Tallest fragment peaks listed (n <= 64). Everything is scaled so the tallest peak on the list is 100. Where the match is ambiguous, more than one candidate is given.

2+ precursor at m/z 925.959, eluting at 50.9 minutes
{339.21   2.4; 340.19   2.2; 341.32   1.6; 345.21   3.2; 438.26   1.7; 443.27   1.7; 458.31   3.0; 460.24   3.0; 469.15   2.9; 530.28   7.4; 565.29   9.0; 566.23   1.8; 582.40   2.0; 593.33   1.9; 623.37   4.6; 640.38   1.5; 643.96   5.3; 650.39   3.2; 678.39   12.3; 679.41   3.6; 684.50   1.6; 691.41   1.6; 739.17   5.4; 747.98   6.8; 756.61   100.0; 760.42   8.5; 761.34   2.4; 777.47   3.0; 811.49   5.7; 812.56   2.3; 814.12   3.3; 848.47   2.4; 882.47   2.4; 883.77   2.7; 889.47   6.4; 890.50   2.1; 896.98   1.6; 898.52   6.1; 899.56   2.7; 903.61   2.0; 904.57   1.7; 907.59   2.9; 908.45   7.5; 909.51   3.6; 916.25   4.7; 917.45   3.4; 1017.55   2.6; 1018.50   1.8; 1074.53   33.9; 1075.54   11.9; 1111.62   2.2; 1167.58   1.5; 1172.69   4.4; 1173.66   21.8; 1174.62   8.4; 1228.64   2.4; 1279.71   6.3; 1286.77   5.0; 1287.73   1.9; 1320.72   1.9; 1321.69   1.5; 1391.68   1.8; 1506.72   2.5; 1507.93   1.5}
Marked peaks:
- y3 +VAR, 345.21
- y4 +D, 460.24
- y5 +Y, 623.37
- y7 +EH, 889.47
- y8 +Q, 1017.55
- y9 +G, 1074.53
- y10 +V, 1173.66
- y11 +I, 1286.77
- y11^2, 643.96
- y13^2 +PQ, 756.61
- y14^2 +D, 814.12
- b3 +[Gln->pyro-Glu]-QLD, 340.19
- b5 +PQ, 565.29
- b6 +I, 678.39
- b7 +V, 777.47
- b11, 1228.64
- b12 +Y, 1391.68
- b13 +D, 1506.72
- a6, 650.39
- y6 or b7-17, 760.42
- b5 iso1, 566.23
- b6 iso1, 679.41
- y7 iso1, 890.50
- y8 iso1, 1018.50
- y9 iso1, 1075.54
- y10 iso1, 1174.62
- y11 iso1, 1287.73
Best candidate: [Gln->pyro-Glu]-QLDPQIVGQEHYDVAR
Probability correct: 0.99
Mods: cyclisation to pyroglutamate on the N-terminus
Chemical formula: C81H123N23O27
Theoretical neutral mass: 1849.8959 Da
Backbone bonds with an ion: 10 of 15
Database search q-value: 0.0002
Taxon: Acidithiobacillus caldus
Observed mass: 1849.903 Da

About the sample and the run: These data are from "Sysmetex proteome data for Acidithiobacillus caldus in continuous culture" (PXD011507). Derived from Acidithiobacillus caldus. Sample details: strain: DSM 8584; genome: GCF_000175575.2; setting: axenic continuous culture, 38 °C; medium: Mackintosh basal salt medium with 5 mM potassium tetrathionate, pH 2.0. Proteins were subjected to digestion with trypsin. Fragmentation was carried out by CID, with LTQ Orbitrap Elite as the instrument. Expect fragment mass errors of up to 0.5 m/z.